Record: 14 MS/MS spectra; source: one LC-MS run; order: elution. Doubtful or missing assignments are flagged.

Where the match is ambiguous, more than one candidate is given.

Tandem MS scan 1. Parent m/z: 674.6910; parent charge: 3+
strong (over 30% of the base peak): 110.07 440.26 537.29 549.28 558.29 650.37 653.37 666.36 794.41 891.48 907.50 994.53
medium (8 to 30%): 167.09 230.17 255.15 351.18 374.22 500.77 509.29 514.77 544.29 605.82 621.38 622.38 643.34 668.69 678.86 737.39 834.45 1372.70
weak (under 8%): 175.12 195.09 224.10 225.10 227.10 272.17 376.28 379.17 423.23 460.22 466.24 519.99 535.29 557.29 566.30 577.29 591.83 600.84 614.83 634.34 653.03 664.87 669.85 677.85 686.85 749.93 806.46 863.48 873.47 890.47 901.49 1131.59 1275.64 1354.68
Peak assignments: y1 +R 175.12, y2 +P 272.17, y4 +PA 440.26, y6 +PE 666.36, y7 +A 737.39, y8 +G 794.41, y9 +L 907.50, y10 +S 994.53, y11 +H 1131.59, y11²⁺ 566.30, y13 +SG 1275.64, y14 +P 1372.70, y14²⁺ 686.85, b2 +(+229.16)-SG 374.22, b3 +Y 537.29, b4 +I 650.37, b6 +PS 834.45, b7 +G 891.48, b8²⁺ +H 514.77, b9²⁺ +S 558.29, b10²⁺ +L 614.83, b11²⁺ +G 643.34, b12²⁺ +A 678.86, y2-NH3 255.15, y4-NH3 423.23, y9-NH3 890.47, y11-H2O²⁺ 557.29, y14-H2O 1354.68, y14-H2O²⁺ 677.85, b7-H2O 873.47, b9-H2O²⁺ 549.28, b10-H2O²⁺ 605.82, b11-H2O²⁺ 634.34, b12-H2O²⁺ 669.85, a3 509.29, a4 622.38, a6 806.46, a7 863.48, precursor-H2O³⁺ 668.69, int. GH-CO 167.09, int. GH 195.09, int. HS 225.10, int. PE 227.10, int. PSGH 379.17, immonium H 110.07, whole tag 230.17
Best match: (+229.16)-SGYIPSGHSLGAPEPAPR
ID confidence: very high, 99%
Lower-ranked matches: n/a
Modified residues: a TMT 6/10/11-plex tag on the N-terminus
Elemental formula: C87[13C]4H141N24[15N]O27
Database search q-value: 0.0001
Source protein: Tensin 1 (TNS1, A0ABI7Y9K7)
Neutral mass: 2021.051 Da
Order taken from the database: S1-G2, P13-E14, P15-A16

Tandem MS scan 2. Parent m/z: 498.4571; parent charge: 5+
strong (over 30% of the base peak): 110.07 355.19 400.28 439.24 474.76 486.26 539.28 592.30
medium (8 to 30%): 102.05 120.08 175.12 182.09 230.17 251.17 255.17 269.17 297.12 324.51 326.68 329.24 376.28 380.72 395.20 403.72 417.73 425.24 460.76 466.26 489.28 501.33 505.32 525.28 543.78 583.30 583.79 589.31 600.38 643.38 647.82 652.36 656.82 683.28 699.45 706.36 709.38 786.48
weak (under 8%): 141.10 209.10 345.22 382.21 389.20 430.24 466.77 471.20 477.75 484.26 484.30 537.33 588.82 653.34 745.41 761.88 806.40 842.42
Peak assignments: y1 +R 175.12, y4 +GLR 501.33, y4²⁺ 251.17, y6²⁺ +FD 382.21, y7²⁺ +A 417.73, y8²⁺ +H 486.26, y8³⁺ 324.51, y9²⁺ +D 543.78, y10²⁺ +P 592.30, y10³⁺ 395.20, y11²⁺ +E 656.82, y12²⁺ +V 706.36, y14²⁺ +AE 806.40, b1 +(+229.16)-V 329.24, b2 +A 400.28, b3 +H 537.33, b3²⁺ 269.17, b4 +D 652.36, b4²⁺ 326.68, b5 +G 709.38, b5²⁺ 355.19, b6²⁺ +P 403.72, b7²⁺ +A 439.24, b8²⁺ +A 474.76, b9²⁺ +E 539.28, b10²⁺ +V 588.82, b11²⁺ +E 653.34, y4-NH3 484.30, y6-H2O 745.41, y8-NH3²⁺ 477.75, y10-H2O²⁺ 583.30, y10-NH3²⁺ 583.79, y11-H2O²⁺ 647.82, y13-H2O²⁺ 761.88, b7-H2O²⁺ 430.24, int. AH 209.10, int. DHAF 471.20, int. PDHAFD 683.28, immonium E 102.05, immonium H 110.07, immonium F 120.08, whole tag 230.17, b10²⁺ iso1 589.31
Best match: (+229.16)-VAHDGPAAEVEPDHAFDGLRR
ID confidence: very high, 99%
Lower-ranked matches: n/a
Modified residues: a TMT 6/10/11-plex tag on the N-terminus
Elemental formula: C105[13C]4H167N32[15N]O34
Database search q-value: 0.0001
Source protein: Plectin (PYGM, A0ABI7VTX6)
Neutral mass: 2487.249 Da
Order taken from the database: F16-D17, G18-R20

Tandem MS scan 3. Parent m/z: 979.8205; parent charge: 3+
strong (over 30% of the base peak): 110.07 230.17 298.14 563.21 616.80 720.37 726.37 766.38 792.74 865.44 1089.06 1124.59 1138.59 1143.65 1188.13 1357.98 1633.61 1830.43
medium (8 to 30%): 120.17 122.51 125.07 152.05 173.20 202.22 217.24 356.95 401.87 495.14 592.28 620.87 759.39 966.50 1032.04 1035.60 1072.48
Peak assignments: y5 563.21, b4 766.38, b5 +V 865.44, b6 +T 966.50, b8²⁺ +HE 616.80, b14²⁺ 1032.04, b15²⁺ +N 1089.06, b16²⁺ +V 1138.59, b17²⁺ +V 1188.13, int. PAE 298.14, immonium H 110.07, whole tag 230.17
Best match: (+229.16)-FTC(+57.02)QVTHEGSTVEK(+229.16)NVVPAEC(+57.02)S
ID confidence: high, 90%
Lower-ranked matches: n/a
Modified residues: a TMT 6/10/11-plex tag on the N-terminus, carbamidomethylation on C3, a TMT 6/10/11-plex tag on K14 and carbamidomethylation on C21
Elemental formula: C119[13C]8H203N31[15N]2O42S2
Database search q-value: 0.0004
Neutral mass: 2936.440 Da
Order taken from the database: F1-Q4, H7-E8, G9-K14, P18-S22

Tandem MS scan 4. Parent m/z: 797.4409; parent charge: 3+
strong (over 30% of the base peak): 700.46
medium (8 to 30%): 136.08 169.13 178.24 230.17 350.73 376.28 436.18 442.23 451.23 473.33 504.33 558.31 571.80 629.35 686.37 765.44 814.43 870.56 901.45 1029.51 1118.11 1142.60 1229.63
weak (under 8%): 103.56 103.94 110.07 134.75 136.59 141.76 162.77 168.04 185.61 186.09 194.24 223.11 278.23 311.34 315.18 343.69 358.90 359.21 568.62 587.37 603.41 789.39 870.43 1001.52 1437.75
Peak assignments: y1 +K(+229.16) 376.28, y2 +Q 504.33, y3 +V 603.41, y4 +P 700.46, y4²⁺ 350.73, y6 +GL 870.56, b1 +(+229.16)-E 359.21, b3 +AQ 558.31, b4 +A 629.35, b5 +G 686.37, b6 +Q 814.43, b7 +S 901.45, b8 +Q 1029.51, b9 +I 1142.60, b10 +S 1229.63, a8 1001.52, int. GQ 186.09, int. SYQG 436.18, immonium Y 136.08, whole tag 230.17
Best match: (+229.16)-EAQAGQSQISYQGLPVQK(+229.16)
ID confidence: very high, 99%
Lower-ranked matches: n/a
Modified residues: a TMT 6/10/11-plex tag on the N-terminus and a TMT 6/10/11-plex tag on K18
Elemental formula: C99[13C]8H174N26[15N]2O33
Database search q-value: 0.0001
Source protein: Latent transforming growth factor beta binding protein 1 (LTBP1, A0ABI7WTN2)
Neutral mass: 2389.301 Da
Order taken from the database: A2-Q3, Y11-Q12, G13-L14

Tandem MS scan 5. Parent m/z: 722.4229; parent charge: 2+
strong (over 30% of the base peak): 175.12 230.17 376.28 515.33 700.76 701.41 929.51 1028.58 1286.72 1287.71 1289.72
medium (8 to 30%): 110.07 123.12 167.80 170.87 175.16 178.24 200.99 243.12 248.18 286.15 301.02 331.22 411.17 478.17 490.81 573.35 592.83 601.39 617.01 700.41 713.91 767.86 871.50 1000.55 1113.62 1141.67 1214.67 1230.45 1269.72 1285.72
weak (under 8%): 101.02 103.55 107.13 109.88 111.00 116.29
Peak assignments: y1 +R 175.12, y4 +VIQ 515.33, y7 +QID 871.50, y8 +E 1000.55, y9 +L 1113.62, b1 +(+229.16)-T 331.22, b3 +LE 573.35, b4 +Q 701.41, b6 +ID 929.51, b7 +V 1028.58, b8 +I 1141.67, b9 +Q 1269.72, y2-NH3 286.15, precursor-NH3²⁺ 713.91, whole tag 230.17
Best match: (+229.16)-TLEQIDVIQR
ID confidence: very high, 99%
Lower-ranked matches: n/a
Modified residues: a TMT 6/10/11-plex tag on the N-terminus
Elemental formula: C60[13C]4H111N16[15N]O20
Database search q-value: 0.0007
Neutral mass: 1442.831 Da
Order taken from the database: I5-D6

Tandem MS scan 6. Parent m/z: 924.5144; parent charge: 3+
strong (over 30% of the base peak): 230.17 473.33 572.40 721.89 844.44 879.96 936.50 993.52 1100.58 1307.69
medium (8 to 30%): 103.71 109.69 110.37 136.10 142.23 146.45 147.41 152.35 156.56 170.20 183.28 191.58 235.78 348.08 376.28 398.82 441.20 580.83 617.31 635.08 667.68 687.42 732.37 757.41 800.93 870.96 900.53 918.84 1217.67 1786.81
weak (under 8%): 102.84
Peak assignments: y1 +K(+229.16) 376.28, y2 +P 473.33, y3 +V 572.40, y4 +D 687.42, y6 +NV 900.53, b5 617.31, b8 +WK(+229.16)G 1217.67, b10²⁺ +PQ 721.89, b11²⁺ +A 757.41, b12²⁺ +S 800.93, b13²⁺ +S 844.44, b14²⁺ +A 879.96, b15²⁺ +L 936.50, b16²⁺ +N 993.52, b18²⁺ +VD 1100.58, b14-H2O²⁺ 870.96, precursor-NH3³⁺ 918.84, whole tag 230.17
Best match: (+229.16)-GSGGEWK(+229.16)GPQASSALNVDVPK(+229.16)
ID confidence: very high, 99%
Lower-ranked matches: n/a
Modified residues: a TMT 6/10/11-plex tag on the N-terminus, a TMT 6/10/11-plex tag on K7 and a TMT 6/10/11-plex tag on K21
Elemental formula: C114[13C]12H202N29[15N]3O37
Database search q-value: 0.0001
Source protein: AHNAK nucleoprotein (AHNAK, A0ABI8ARF9)
Neutral mass: 2770.521 Da
Order taken from the database: G1-E5, W6-G8, P9-Q10

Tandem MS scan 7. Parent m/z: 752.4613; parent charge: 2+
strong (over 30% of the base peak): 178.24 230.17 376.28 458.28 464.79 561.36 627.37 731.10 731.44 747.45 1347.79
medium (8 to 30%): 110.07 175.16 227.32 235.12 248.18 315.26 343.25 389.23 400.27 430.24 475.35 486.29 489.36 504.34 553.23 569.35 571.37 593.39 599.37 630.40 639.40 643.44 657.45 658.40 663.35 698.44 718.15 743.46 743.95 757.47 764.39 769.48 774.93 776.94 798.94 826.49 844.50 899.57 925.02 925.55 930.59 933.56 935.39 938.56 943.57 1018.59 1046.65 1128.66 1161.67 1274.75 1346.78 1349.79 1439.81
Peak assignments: y1 +K(+229.16) 376.28, y2 +Q 504.34, y3 +G 561.36, y5 +SV 747.45, y7 +SV 933.56, y8 +L 1046.65, y9 +D 1161.67, b1 +(+229.16)-L 343.25, b2 +D 458.28, b3 +L 571.37, b4 +S 658.40, b5 +V 757.47, b6 +S 844.50, b7 +V 943.57, b9 +GQ 1128.66, b6-H2O 826.49, b7-H2O 925.55, a1 315.26, a4 630.40, precursor-H2O²⁺ 743.46, precursor-NH3²⁺ 743.95, whole tag 230.17
Best match: (+229.16)-LDLSVSVGQK(+229.16)
ID confidence: very high, 99%
Lower-ranked matches: n/a
Modified residues: a TMT 6/10/11-plex tag on the N-terminus and a TMT 6/10/11-plex tag on K10
Elemental formula: C61[13C]8H120N14[15N]2O20
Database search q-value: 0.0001
Source protein: Carboxylesterase 5A (CES5A, Q8I034)
Neutral mass: 1502.908 Da
Order taken from the database: none

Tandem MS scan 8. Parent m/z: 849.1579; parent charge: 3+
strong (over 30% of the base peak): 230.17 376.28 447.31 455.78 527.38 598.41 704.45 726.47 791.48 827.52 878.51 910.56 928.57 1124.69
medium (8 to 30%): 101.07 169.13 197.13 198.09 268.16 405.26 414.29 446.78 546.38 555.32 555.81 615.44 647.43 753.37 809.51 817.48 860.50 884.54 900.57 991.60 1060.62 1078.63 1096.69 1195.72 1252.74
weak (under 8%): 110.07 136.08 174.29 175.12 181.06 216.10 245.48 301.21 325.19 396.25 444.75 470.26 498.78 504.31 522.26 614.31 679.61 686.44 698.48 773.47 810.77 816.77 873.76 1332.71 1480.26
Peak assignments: y1 +K(+229.16) 376.28, y2 +A 447.31, y3 +V 546.38, y4 +T 647.43, y5 +G 704.45, y6 +S 791.48, y7 +S 878.51, y8 +L 991.60, y9 +S 1078.63, b1 +(+229.16)-A 301.21, b2 +L 414.29, b3 +L 527.38, b4 +A 598.41, b5 +Q 726.47, b6 +T 827.52, b7 +T 928.57, b9 +PV 1124.69, b10 +A 1195.72, b11 +G 1252.74, y5-H2O 686.44, y6-H2O 773.47, y7-H2O 860.50, y9-H2O 1060.62, b6-H2O 809.51, b7-H2O 910.56, a5 698.48, a7 900.57, a9 1096.69, int. PV-CO 169.13, int. PV 197.13, int. SQ-H2O 198.09, int. SQ 216.10, int. PVA 268.16, int. PVAG 325.19, immonium Q 101.07, whole tag 230.17
Best match: (+229.16)-ALLAQTTPVAGSQSLSSGTVAK(+229.16)
ID confidence: very high, 99%
Lower-ranked matches: n/a
Modified residues: a TMT 6/10/11-plex tag on the N-terminus and a TMT 6/10/11-plex tag on K22
Elemental formula: C105[13C]8H195N27[15N]2O36
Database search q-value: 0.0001
Source protein: Spt5 C-terminal domain-containing protein (SRRM2, A0ABI7WIZ0)
Neutral mass: 2544.452 Da
Order taken from the database: P8-V9, S12-Q13

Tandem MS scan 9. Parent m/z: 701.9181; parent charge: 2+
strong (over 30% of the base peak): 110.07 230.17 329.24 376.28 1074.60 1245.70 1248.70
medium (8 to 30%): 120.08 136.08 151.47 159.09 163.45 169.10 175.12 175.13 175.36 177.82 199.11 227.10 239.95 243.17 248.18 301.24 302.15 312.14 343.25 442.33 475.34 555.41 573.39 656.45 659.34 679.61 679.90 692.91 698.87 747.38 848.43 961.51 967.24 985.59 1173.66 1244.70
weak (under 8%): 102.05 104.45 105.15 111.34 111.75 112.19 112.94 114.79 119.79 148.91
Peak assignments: y1 +R 175.12, y7 747.38, y8 +T 848.43, y9 +L 961.51, y10 +L 1074.60, b1 +(+229.16)-V 329.24, b2 +L 442.33, b3 +L 555.41, b4 +T 656.45, b7 +PMT 985.59, y3-NH3 302.15, a1 301.24, precursor-H2O²⁺ 692.91, whole tag 230.17
Best match: (+229.16)-VLLTPMTVGSR
ID confidence: very high, 99%
Lower-ranked matches: n/a
Modified residues: a TMT 6/10/11-plex tag on the N-terminus
Elemental formula: C59[13C]4H112N15[15N]O17S
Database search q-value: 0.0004
Source protein: Collagen type XII alpha 1 chain (COL12A1, A0ABI7XGY5)
Neutral mass: 1401.822 Da
Order taken from the database: P5-T7, V8-S10

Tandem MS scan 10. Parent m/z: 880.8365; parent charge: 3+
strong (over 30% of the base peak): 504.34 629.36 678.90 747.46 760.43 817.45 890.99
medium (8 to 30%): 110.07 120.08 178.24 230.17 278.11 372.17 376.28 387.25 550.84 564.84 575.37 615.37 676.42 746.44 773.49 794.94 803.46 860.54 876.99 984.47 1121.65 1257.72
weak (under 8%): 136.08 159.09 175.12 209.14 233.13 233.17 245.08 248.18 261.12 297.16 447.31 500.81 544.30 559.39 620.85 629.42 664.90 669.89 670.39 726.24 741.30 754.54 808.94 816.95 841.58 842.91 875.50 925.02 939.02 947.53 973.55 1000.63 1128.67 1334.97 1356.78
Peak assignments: y1 +K(+229.16) 376.28, y2 +A 447.31, y3 +G 504.34, y4 +A 575.37, y5 +T 676.42, y6 +A 747.46, y7 +L 860.54, y9 +NF 1121.65, b3 +(+229.16)-AK(+229.16)D 773.49, b3²⁺ 387.25, b5 +IN 1000.63, b5²⁺ 500.81, b6 +Q 1128.67, b6²⁺ 564.84, b7 +E 1257.72, b7²⁺ 629.36, b8²⁺ +V 678.90, b9²⁺ +Y 760.43, b10²⁺ +N 817.45, b11²⁺ +F 890.99, b12²⁺ +L 947.53, b7-NH3²⁺ 620.85, b8-H2O²⁺ 669.89, b8-NH3²⁺ 670.39, b10-NH3²⁺ 808.94, b12-NH3²⁺ 939.02, int. YN 278.11, immonium F 120.08, immonium Y 136.08, whole tag 230.17
Best match: (+229.16)-AK(+229.16)DINQEVYNFLATAGAK(+229.16)
ID confidence: very high, 99%
Lower-ranked matches: n/a
Modified residues: a TMT 6/10/11-plex tag on the N-terminus, a TMT 6/10/11-plex tag on K2 and a TMT 6/10/11-plex tag on K18
Elemental formula: C111[13C]12H197N26[15N]3O34
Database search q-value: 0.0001
Source protein: Aconitate hydratase, mitochondrial (ACO2, A0ABI8ADN6)
Neutral mass: 2639.488 Da
Order taken from the database: A1-D3, I4-N5

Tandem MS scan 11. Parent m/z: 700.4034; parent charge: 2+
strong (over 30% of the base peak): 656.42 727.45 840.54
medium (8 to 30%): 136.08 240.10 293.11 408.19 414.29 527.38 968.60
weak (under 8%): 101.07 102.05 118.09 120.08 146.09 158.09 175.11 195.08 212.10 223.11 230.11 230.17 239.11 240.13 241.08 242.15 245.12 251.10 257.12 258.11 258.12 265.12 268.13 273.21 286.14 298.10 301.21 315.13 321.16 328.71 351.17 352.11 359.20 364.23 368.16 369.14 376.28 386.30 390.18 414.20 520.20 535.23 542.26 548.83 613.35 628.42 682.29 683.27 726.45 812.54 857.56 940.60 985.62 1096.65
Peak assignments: y1 +V 118.09, y2 +G 175.11, b1 +(+229.16)-A 301.21, b2 +I 414.29, b3 +L 527.38, b4 +E 656.42, b5 +A 727.45, b6 +L 840.54, b7 +Q 968.60, b8 +Q 1096.65, y3-H2O 286.14, y4-H2O 414.20, y5-H2O 542.26, a1 273.21, a2 386.30, a4 628.42, a6 812.54, a7 940.60, int. QE-CO 230.11, int. QE-H2O 240.10, int. LQ 242.15, int. QQ 257.12, int. QE 258.11, int. QEG 315.13, immonium Q 101.07, immonium E 102.05, whole tag 230.17
Best match: (+229.16)-AILEALQQEGV
ID confidence: very high, 99%
Lower-ranked matches: n/a
Modified residues: a TMT 6/10/11-plex tag on the N-terminus
Elemental formula: C59[13C]4H107N14[15N]O20
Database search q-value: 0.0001
Source protein: Triokinase/FMN cyclase (TKFC, A0ABI8ABE6)
Neutral mass: 1398.792 Da
Order taken from the database: none

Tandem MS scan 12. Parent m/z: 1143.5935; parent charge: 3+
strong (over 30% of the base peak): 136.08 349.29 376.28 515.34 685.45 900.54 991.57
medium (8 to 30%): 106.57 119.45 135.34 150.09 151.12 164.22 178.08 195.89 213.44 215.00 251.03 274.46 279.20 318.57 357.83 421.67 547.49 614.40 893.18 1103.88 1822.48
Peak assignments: y1 +K(+229.16) 376.28, y6 991.57, b3 +(+229.16)-VSV 515.34, b4 +V 614.40, b5 +A 685.45, b7 +NT 900.54, immonium Y 136.08
Best match: (+229.16)-VSVVANTPSGPVEAFDFAEYQPELFEK(+229.16)
ID confidence: low, 60%
Lower-ranked matches: none of these - low, 40%
Neutral mass: 3427.759 Da

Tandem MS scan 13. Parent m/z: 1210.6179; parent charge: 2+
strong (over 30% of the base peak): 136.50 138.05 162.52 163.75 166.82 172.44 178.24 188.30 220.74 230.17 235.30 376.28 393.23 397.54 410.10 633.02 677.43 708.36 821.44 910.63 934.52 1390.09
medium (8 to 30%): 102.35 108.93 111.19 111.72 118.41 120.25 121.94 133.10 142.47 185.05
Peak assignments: y1 +K(+229.16) 376.28, b1 +(+229.16)-Y 393.23, b3 +WE 708.36, b4 +L 821.44, b5 +I 934.52, whole tag 230.17
Best match: (+229.16)-YWELIYEDC(+57.02)MDLIAK(+229.16)
ID confidence: high, 90%
Lower-ranked matches: n/a
Modified residues: a TMT 6/10/11-plex tag on the N-terminus, carbamidomethylation on C9 and a TMT 6/10/11-plex tag on K15
Elemental formula: C106[13C]8H172N20[15N]2O31S2
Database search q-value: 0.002
Source protein: Citrate synthase (CS, A0ABI7ZYG6)
Neutral mass: 2419.221 Da
Order taken from the database: W2-E3, Y6-A14

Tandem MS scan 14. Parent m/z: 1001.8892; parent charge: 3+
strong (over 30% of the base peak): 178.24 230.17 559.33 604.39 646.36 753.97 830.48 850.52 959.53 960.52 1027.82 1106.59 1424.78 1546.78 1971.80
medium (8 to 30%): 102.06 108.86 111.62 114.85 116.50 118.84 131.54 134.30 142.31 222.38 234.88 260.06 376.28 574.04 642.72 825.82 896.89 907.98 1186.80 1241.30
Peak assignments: y1 +K(+229.16) 376.28, y5 850.52, y6²⁺ +K(+229.16) 604.39, y9²⁺ +LAD 753.97, b3 +(+229.16)-TLD 559.33, b4 +S 646.36, b6 +LA 830.48, b7 +E 959.53, b8 +F 1106.59, whole tag 230.17
Best match: (+229.16)-TLDSLAEFFEDLADK(+229.16)PYTLK(+229.16)
ID confidence: high, 90%
Lower-ranked matches: n/a
Modified residues: a TMT 6/10/11-plex tag on the N-terminus, a TMT 6/10/11-plex tag on K15 and a TMT 6/10/11-plex tag on K20
Elemental formula: C131[13C]12H222N25[15N]3O41
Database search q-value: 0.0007
Source protein: Tight junction protein 2 (TJP2, A0ABI7ZKL8)
Neutral mass: 3002.646 Da
Order taken from the database: T1-D3, L5-A6, F9-D11, L12-D14, P16-L19

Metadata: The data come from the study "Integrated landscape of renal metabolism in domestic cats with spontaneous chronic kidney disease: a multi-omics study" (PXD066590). Organism: Felis catus. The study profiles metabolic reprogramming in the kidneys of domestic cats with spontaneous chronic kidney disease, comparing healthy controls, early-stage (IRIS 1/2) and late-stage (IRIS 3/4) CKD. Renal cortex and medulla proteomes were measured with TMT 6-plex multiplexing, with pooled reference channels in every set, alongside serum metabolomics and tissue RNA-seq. Recorded for this sample: material: kidney medulla. Digestion protease: trypsin. Recorded on Orbitrap Fusion Lumos.